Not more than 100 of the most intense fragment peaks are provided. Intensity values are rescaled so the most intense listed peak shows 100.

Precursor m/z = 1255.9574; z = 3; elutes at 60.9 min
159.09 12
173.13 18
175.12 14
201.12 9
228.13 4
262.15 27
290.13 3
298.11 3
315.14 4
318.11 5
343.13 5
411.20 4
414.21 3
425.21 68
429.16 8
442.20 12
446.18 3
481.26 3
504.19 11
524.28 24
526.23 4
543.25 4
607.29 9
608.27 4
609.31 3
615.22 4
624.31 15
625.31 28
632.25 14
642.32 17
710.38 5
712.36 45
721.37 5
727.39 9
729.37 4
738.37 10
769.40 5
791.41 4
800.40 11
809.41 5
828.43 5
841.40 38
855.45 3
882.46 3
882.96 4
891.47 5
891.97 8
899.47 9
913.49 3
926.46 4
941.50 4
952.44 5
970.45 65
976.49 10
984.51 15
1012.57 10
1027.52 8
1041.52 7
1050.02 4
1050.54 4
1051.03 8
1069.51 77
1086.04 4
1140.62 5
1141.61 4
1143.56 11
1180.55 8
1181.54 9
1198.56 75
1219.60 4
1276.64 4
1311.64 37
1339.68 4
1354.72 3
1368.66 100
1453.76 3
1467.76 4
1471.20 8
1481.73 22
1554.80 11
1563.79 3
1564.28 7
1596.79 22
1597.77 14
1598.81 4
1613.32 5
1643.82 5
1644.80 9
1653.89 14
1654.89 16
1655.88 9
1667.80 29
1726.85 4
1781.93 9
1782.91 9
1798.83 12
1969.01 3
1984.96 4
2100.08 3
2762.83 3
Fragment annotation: 159.09 (imm(W)), 173.13 (a2), 175.12 (y1), 201.12 (b2), 228.13 (int(LN)), 262.15 (y2), 315.14 (int(QW)), 318.11 (int(MAD)), 343.13 (int(NGGN)), 411.20 (b5-H2O), 425.21 (y3), 446.18 (int(QWM)), 481.26 (int(VHML)), 504.19 (int(WMAD)), 524.28 (y4), 526.23 (b6-NH3), 543.25 (b6), 624.31 (b7-H2O), 642.32 (b7), 712.36 (y6), 721.37 (b14++), 738.37 (b8-NH3), 769.40 (b15-NH3++), 809.41 (b9-NH3), 841.40 (y7), 882.46 (b17-H2O++), 882.96 (b17-NH3++), 891.47 (b17++), 891.97 (b17++ 13C), 952.44 (y8-H2O), 970.45 (y8), 984.51 (b18++), 1041.52 (b19-NH3++), 1069.51 (y9), 1180.55 (y10-H2O), 1181.54 (y10-NH3), 1198.56 (y10), 1219.60 (b23-NH3++), 1311.64 (y11), 1368.66 (y12), 1481.73 (y13), 1554.80 (b15), 1653.89 (b16), 1654.89 (b16 13C), 1667.80 (y15), 1781.93 (b17), 1798.83 (y16)
Best match: SLNGGNVLATFVHMLVQWMADLGLEVEESTVYSR, 0.99
Mods: none
Formula: C167H261N43O52S2
Precursor error: -1.0 ppm
Protein match: Sedoheptulokinase (SHPK, Q9UHJ6)
Protein's organism: Homo sapiens
Observed mass: 3764.850 Da
Residues the ladder does not order: S1-L2, N3-N6, L8-M14, A20-D21, S29-T30

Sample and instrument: Biological source: Homo sapiens. For these spectra the fragmentation method was HCD.